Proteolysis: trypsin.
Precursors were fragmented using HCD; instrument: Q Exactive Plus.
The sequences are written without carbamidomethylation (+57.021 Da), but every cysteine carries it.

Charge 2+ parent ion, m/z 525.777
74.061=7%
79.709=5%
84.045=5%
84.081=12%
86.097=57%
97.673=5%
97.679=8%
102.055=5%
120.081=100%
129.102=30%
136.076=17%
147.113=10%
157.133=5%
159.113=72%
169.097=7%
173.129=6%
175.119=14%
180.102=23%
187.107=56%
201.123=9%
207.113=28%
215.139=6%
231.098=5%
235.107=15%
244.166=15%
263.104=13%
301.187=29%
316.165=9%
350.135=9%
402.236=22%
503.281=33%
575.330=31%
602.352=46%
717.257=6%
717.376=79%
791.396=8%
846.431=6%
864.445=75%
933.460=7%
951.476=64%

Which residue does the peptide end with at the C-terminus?
K = lysine.

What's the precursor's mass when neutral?
By the relation M = (m/z − 1.00728) × 2, M is 1049.539 Da.

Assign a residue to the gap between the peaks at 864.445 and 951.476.
Gap: 87.031 | Match: serine (S) | Residue mass: 87.032

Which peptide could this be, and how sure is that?
VSFDVTTGPK
P(correct): 0.99
Alternative assignments: none in contention

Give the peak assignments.
147.113	y1 +K
244.166	y2 +P
301.187	y3 +G
402.236	y4 +T
503.281	y5 +T
602.352	y6 +V
717.376	y7 +D
864.445	y8 +F
951.476	y9 +S
187.107	b2 +VS
129.102	y1-H2O
846.431	y8-H2O
933.460	y9-H2O
169.097	b2-H2O
316.165	b3-H2O
159.113	a2
173.129	internal VT-CO
201.123	internal VT
207.113	internal SF-CO
235.107	internal SF
263.104	internal FD
350.135	internal SFD
74.061	imm T
84.081	imm K-NH3
120.081	imm F

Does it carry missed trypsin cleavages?
It has none.

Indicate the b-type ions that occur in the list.
b2.

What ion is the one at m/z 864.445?
Identity of m/z 864.445: y8 - the last 8 residues (FDVTTGPK), charge 1+.

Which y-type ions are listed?
y1, y2, y3, y4, y5, y6, y7, y8 and y9.